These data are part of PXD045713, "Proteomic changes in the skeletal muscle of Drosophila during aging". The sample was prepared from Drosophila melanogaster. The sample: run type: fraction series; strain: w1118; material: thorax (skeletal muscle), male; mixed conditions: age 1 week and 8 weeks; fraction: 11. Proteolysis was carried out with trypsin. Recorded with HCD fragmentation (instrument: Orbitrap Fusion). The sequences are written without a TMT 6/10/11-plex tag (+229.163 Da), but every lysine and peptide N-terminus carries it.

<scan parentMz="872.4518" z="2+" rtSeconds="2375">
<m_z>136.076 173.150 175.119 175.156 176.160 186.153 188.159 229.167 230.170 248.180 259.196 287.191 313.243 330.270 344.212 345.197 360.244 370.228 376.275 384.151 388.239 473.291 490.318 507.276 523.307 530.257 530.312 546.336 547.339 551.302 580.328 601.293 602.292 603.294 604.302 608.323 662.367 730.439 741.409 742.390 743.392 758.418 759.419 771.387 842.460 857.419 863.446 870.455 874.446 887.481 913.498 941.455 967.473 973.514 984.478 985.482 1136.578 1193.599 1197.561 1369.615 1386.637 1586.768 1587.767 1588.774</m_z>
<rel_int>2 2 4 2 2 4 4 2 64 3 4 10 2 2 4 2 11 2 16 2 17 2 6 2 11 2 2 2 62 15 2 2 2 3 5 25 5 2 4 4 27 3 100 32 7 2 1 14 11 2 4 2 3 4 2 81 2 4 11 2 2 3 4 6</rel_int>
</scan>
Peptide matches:
* GTYGYVDPDGNK	0.99
Precursor error: +0.5 ppm
Explained intensity: 87%
Cleavages seen: 11 of 11
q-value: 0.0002
Species: Drosophila melanogaster
Precursor neutral mass: 1742.889 Da
Annotation:
m/z 376.275: y1+
m/z 490.318: y2+
m/z 547.339: y3+
m/z 662.367: y4+
m/z 759.419: y5+
m/z 874.446: y6+
m/z 973.514: y7+
m/z 1136.578: y8+
m/z 1193.599: y9+
m/z 287.191: b1+
m/z 388.239: b2+
m/z 551.302: b3+
m/z 608.323: b4+
m/z 771.387: b5+
m/z 870.455: b6+
m/z 985.482: b7+
m/z 1197.561: b9+
m/z 473.291: y2-NH3+
m/z 530.312: y3-NH3+
m/z 741.409: y5-H2O+
m/z 742.390: y5-NH3+
m/z 857.419: y6-NH3+
m/z 370.228: b2-H2O+
m/z 967.473: b7-H2O+
m/z 259.196: a1+
m/z 360.244: a2+
m/z 523.307: a3+
m/z 580.328: a4+
m/z 743.392: a5+
m/z 842.460: a6+
m/z 863.446: precursor-H2O++
m/z 384.151: PDGN internal
m/z 136.076: imm. Y
m/z 230.170: tag ion